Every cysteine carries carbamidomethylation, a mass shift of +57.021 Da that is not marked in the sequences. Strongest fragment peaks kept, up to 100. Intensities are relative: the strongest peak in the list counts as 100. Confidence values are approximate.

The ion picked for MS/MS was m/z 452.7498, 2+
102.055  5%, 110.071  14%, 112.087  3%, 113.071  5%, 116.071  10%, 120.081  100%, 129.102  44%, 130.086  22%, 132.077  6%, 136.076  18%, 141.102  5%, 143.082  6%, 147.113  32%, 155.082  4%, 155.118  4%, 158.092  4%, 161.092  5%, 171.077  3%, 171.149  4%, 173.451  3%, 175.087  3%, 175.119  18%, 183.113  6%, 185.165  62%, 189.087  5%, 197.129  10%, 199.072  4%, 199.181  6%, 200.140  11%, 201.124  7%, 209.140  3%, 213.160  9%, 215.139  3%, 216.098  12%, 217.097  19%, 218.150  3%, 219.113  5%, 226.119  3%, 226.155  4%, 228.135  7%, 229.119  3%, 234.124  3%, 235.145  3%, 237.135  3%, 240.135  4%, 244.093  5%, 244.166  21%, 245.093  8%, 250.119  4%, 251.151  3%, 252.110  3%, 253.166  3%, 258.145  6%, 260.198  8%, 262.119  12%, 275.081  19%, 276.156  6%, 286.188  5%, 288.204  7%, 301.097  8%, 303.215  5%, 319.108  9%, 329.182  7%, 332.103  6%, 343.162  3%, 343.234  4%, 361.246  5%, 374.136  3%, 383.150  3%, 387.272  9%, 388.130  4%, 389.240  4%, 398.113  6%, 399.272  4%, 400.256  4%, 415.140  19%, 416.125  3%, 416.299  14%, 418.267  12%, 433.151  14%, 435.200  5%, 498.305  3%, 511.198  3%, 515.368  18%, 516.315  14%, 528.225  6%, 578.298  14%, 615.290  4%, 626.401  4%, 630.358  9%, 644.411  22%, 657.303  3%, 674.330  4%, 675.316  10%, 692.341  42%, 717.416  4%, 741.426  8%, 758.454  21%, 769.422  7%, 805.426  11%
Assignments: 147.113 -> y1 +K, 260.198 -> y2 +I, 361.246 -> y3 +T, 418.267 -> y4 +G, 578.298 -> y5 +C, 692.341 -> y6 +N, 805.426 -> y7 +I, 213.160 -> b2 +VI, 129.102 -> y1-H2O, 130.086 -> y1-NH3, 343.234 -> y3-H2O, 400.256 -> y4-H2O, 201.124 -> y4-NH3^2+, 674.330 -> y6-H2O, 675.316 -> y6-NH3, 185.165 -> a2, 301.097 -> CGT-H2O internal, 319.108 -> CGT internal, 332.103 -> NCG internal, 433.151 -> NCGT internal
Interpretation: VINCGTIK [confident]
Molecular formula: C38H69N11O12S | Calculated monoisotopic mass: 903.4848 Da | Explained intensity: 33% | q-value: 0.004 | Measured neutral mass: 903.485 Da | Order taken from the database: none

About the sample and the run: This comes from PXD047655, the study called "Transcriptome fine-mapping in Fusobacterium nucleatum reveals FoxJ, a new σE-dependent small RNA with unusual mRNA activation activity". Biological source: Fusobacterium nucleatum subsp. nucleatum ATCC 23726. The sample: strain: ATCC 23726; material: cells; genome: NZ_CP028109.1. The digest was prepared with trypsin. Precursors were fragmented using HCD; instrument: Orbitrap Fusion.